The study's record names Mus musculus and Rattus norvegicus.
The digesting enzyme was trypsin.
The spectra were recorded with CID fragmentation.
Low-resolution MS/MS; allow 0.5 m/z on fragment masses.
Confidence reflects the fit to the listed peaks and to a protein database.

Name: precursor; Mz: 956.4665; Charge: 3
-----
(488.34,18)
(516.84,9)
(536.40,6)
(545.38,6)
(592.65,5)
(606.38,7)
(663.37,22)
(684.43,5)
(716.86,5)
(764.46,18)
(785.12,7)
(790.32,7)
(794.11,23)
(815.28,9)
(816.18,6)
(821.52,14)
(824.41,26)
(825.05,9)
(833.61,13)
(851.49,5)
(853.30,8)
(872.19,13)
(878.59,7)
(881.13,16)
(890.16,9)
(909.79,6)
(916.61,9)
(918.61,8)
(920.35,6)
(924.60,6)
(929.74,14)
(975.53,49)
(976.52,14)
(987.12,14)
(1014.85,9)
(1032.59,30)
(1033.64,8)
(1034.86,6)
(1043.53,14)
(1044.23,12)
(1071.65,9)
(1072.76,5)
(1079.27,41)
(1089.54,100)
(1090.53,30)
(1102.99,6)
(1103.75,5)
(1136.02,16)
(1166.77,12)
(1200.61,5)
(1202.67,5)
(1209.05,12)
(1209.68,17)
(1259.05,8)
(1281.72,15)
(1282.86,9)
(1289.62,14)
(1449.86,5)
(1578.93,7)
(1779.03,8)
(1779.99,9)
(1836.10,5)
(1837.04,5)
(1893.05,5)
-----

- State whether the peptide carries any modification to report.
  No, none.

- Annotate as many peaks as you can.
  606.38: y8; 663.37: y9 +G; 764.46: y10 +T; 821.52: y11 +G; 878.59: y12 +G; 975.53: y13 +P; 488.34: y13++; 1032.59: y14 +G; 516.84: y14++; 1089.54: y15 +G; 545.38: y15++; 1202.67: y16 +I; 1289.62: y17 +S; 794.11: y20++ +PAE; 851.49: y21++ +D; 929.74: y22++ +R; 1043.53: y24++ +LD; 1079.27: y25++ +A; 1136.02: y26++ +L; 1209.05: y27++ +F; 1259.05: y28++ +V; 1166.77: b10; 1281.72: b11 +D; 1449.86: b13 +PA; 1578.93: b14 +E; 833.61: b15++ +S; 1779.03: b16 +I; 890.16: b16++; 1836.10: b17 +G; 918.61: b17++; 1893.05: b18 +G; 1102.99: b22++; 536.40: y15-H2O++; 785.12: y20-H2O++; 824.41: b15-H2O++; 881.13: b16-H2O++; 976.52: y13 isotope; 1033.64: y14 isotope; 1090.53: y15 isotope; 1282.86: b11 isotope; 1779.99: b16 isotope; 1837.04: b17 isotope

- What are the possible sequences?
  * YSTVFLALDRDPAESIGGPGGTGGGGSGGSK (0.99)

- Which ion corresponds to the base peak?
  m/z 1089.54 is y15: the last 15 residues (GGPGGTGGGGSGGSK), charge 1+.

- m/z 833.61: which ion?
  The ion observed at m/z 833.61 is b15++. It represents the first 15 residues (YSTVFLALDRDPAES), charge 2+.

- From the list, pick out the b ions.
  b10, b11, b13, b14, b15, b16, b17, b18 and b22.